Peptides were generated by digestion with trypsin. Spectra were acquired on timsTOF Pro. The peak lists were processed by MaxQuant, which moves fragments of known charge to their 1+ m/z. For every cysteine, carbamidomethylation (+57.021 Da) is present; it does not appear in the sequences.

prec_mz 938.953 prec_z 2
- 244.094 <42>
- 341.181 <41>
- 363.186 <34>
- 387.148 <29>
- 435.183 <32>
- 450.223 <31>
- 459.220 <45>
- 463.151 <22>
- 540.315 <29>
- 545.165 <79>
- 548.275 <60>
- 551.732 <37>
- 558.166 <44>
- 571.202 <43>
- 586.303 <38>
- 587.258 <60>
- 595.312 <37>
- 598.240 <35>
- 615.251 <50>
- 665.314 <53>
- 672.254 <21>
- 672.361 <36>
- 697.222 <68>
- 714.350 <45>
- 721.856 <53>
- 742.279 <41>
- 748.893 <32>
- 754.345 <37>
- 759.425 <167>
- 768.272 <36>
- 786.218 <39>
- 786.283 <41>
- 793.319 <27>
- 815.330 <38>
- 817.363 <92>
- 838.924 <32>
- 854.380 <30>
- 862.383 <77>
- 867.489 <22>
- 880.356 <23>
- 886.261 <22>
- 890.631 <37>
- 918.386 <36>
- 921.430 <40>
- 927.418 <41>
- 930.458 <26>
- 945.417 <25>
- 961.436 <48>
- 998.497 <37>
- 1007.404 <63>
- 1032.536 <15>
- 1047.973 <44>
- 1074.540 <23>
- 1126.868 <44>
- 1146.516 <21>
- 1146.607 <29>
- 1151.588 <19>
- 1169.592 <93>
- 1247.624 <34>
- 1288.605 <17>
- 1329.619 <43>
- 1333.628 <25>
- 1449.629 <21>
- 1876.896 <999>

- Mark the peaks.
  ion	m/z
y3	363.186
y4	450.223
y7	759.425
y9	1032.536
y10	1169.592
y11	1329.619
y11 2+	665.314
y12 2+	721.856
y14 2+	838.924
b4	435.183
b5	548.275
b12 2+	714.350
y10-H2O	1151.588
parent	1876.896

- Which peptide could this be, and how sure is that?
  EAYALCHCLPVLSTDK
Confidence: near certain

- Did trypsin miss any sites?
  No site was missed.

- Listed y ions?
  y3, y4, y7, y9, y10, y11, y12 and y14.

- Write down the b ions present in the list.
  b4, b5 and b12.